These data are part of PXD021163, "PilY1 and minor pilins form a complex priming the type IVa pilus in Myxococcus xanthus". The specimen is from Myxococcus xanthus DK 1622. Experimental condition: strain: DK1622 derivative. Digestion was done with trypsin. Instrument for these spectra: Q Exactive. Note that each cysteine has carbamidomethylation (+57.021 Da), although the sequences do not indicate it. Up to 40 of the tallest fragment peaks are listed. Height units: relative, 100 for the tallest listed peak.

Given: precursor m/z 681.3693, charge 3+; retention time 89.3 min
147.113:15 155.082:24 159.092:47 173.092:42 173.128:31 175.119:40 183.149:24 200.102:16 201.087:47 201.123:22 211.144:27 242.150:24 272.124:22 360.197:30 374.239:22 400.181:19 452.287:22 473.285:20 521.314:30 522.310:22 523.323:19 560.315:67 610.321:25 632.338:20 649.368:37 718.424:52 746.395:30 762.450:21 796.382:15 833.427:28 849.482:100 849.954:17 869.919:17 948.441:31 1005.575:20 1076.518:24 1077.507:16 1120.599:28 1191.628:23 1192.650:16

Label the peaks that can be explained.
147.113 y1 +K | 374.239 y4 +GGL | 521.314 y5 +F | 649.368 y6 +Q | 762.450 y7 +I | 849.482 y8 +S | 1005.575 y10 +GV | 1120.599 y11 +D | 1191.628 y12 +A | 201.087 b2 +AE | 272.124 b3 +A | 400.181 b5 +GA | 610.321 b7 +PL | 632.338 y6-17 | 173.092 a2 | 173.128 int SI-28 | 183.149 int PL-28 | 200.102 int QA | 201.123 int SI | 211.144 int PL | 242.150 int LQ | 452.287 int PLLQ | 523.323 int PLLQA

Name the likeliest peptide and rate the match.
1. AEAGAPLLQADGVSIQFGGLK - 99%
Looks chimeric with: TTSTTVGGFLQDSWSIANR/3 at m/z 681.01, with 175.119 y1 | 360.197 y3 | 473.285 y4 | 560.315 y5 | 746.395 y6 | 833.427 y7 | 1076.518 y9